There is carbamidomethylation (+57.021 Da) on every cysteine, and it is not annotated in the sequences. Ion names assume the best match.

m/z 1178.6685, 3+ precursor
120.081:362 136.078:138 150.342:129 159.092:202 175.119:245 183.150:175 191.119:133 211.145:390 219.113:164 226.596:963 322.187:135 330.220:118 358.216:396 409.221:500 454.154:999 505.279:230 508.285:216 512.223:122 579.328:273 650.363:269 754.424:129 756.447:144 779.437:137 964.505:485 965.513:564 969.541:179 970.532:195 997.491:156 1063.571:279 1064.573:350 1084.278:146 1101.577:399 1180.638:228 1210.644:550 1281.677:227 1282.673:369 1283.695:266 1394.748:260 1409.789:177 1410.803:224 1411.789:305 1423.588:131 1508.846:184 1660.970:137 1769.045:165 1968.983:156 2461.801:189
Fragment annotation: 120.081 Imm-F; 159.092 Imm-W; 175.119 y1; 191.119 a2; 219.113 b2; 322.187 y2; 358.216 internal-PLF; 409.221 y3; 505.279 internal-PLFF; 508.285 y4; 579.328 y5; 650.363 y6; 754.424 y13++; 964.505 y8; 965.513 y8 isotope; 969.541 b9; 1063.571 y9; 1064.573 y9 isotope; 1210.644 y10; 1281.677 y11; 1394.748 y12; 1409.789 b13; 1410.803 b13 isotope
Candidates, best first:
1. AFLNPIVDVMPVIPLFFLLLAFVWQAAVSFR (firm)
Modifications: none
Precursor mass error: +3.5 ppm
Share of listed intensity explained: 51%
Cleavages seen: 15 of 30
Source protein: Photosystem II reaction center protein K (psbK, P56782)
Position in protein: 31-61
Organism: Arabidopsis thaliana
Peptide ends: one end was not made by the enzyme
Stretches of unproven order: A1-F2, L3-V9, M10-I13, P14-L18, W24-Q25

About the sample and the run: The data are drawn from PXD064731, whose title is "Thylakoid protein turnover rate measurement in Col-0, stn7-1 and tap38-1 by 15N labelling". The sample was sourced from Arabidopsis thaliana. Experimental condition: strain: Col-0; genotype: wild type; treatment: 15N metabolic labelling. The peptides result from digestion with trypsin. These are HCD spectra acquired on Orbitrap Exploris 240.